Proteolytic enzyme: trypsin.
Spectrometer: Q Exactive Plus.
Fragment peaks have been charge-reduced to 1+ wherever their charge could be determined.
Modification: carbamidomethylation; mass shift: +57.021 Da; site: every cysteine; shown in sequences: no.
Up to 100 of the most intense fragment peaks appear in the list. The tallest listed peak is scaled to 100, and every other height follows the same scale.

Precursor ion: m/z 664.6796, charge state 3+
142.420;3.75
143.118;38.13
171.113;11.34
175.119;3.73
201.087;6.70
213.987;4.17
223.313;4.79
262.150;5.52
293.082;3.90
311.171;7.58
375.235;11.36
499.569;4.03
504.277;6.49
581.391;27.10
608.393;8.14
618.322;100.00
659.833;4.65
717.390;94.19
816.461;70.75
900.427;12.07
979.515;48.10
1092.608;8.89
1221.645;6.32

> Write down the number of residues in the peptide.
Residues: 18.

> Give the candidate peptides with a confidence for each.
GLSAEEALELYVVNELSR
Chance of being right: 99%

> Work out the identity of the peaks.
175.119 y_1
262.150 y_2
375.235 y_3
504.277 y_4
618.322 y_5
717.390 y_6
816.461 y_7
979.515 y_8
1092.608 y_9
1221.645 y_10
171.113 b_2
900.427 b_9
311.171 b_4-H2O
143.118 a_2
201.087 int. AE

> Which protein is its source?
Multifunctional fusion protein (rpoA, A0A060HJ87), residues 739 to 756.

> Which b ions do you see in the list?
b2 and b9.